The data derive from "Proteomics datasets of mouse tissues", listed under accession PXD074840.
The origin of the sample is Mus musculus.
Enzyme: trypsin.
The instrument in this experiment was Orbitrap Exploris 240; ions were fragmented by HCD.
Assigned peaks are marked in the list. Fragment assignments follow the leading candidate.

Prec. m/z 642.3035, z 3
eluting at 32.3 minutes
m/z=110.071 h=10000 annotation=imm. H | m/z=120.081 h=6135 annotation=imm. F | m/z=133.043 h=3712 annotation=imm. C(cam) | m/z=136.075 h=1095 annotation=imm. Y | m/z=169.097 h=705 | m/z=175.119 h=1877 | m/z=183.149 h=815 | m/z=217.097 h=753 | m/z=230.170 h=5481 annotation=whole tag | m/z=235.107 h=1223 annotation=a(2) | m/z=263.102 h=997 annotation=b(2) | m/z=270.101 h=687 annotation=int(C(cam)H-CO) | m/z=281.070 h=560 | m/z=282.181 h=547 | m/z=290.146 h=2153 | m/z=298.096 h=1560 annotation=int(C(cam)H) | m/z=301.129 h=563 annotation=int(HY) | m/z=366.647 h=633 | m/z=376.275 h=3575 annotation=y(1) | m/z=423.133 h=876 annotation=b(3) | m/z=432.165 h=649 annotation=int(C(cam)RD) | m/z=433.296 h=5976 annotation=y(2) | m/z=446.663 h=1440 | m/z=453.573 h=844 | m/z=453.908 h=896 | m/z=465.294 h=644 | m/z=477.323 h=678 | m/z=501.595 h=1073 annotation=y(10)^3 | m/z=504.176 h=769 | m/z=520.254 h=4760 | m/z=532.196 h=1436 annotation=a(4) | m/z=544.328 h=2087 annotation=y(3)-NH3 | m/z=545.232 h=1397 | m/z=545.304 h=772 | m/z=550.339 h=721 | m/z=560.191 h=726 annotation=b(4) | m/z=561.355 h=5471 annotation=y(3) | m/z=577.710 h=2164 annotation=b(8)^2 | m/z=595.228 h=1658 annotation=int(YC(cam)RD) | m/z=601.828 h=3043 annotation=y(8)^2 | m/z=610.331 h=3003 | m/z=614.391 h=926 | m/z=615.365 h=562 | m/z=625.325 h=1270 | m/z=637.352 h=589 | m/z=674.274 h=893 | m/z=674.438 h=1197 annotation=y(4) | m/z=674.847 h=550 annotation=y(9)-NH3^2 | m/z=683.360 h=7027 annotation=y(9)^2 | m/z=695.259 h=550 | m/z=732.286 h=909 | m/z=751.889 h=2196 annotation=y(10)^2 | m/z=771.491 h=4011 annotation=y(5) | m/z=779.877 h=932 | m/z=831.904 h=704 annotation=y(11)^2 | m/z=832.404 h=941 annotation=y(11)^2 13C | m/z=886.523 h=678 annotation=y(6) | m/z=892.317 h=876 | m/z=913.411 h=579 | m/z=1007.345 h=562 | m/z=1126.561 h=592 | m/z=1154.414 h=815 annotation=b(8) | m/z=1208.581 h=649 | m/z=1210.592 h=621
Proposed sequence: FDC(cam)HYC(cam)RDPLQGK(tmt) - 99%
Mods: carbamidomethylation on C3, carbamidomethylation on C6 and a TMT 6/10/11-plex tag on K13; Molecular formula: C80[13C]4H126N23[15N]O24S2; Precursor mass error: -1.9 ppm; Intensity explained: 69%; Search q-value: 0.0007